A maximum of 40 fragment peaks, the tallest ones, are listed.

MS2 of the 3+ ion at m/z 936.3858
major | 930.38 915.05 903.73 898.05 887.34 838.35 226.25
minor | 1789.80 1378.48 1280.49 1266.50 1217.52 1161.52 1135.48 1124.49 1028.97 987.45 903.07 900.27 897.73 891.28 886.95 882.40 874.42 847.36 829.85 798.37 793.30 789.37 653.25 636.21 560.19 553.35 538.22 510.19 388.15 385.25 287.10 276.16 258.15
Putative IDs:
* DGNTGDIKEEGTLVDEDKGT(+79.97)DM(+15.99)DEK	90%
PTMs: phosphorylation on T20 and oxidation on M22
Elemental formula: C108H176N29O54PS
Monoisotopic mass: 2806.1376 Da
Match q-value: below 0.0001
Neutral mass: 2806.136 Da
Order taken from the database: D1-N3, G5-D6, I7-T12, L13-V14, D15-D17, M22-D23, E24-K25
What each peak is: 258.15 is y2-H2O; 276.16 is y2; 287.10 is b3; 388.15 is b4; 510.19 is y8^2; 538.22 is y4; 560.19 is b6; 636.21 is y5-NH3; 653.25 is y5; 793.30 is y7-H3PO4; 891.28 is y7; 903.73 is prec-H3PO4^3; 915.05 is prec-CH4SO^3; 930.38 is prec-H2O^3; 987.45 is b19^2; 1028.97 is b20-H3PO4^2; 1124.49 is y19^2; 1135.48 is b21^2; 1161.52 is y21-H3PO4^2; 1217.52 is b12; 1266.50 is b23^2; 1280.49 is y11-H3PO4; 1378.48 is y11

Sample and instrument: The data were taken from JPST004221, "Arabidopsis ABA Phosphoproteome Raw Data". Sample: Arabidopsis thaliana. Experimental condition: strain: Col-0; genotype: wild type; material: root; treatment: abscisic acid (ABA); dose: 50 µM; time: 0 min; extract: phosphopeptide enrichment (HAMMOC). Proteins were proteolysed with trypsin. Measured on Q Exactive (HCD).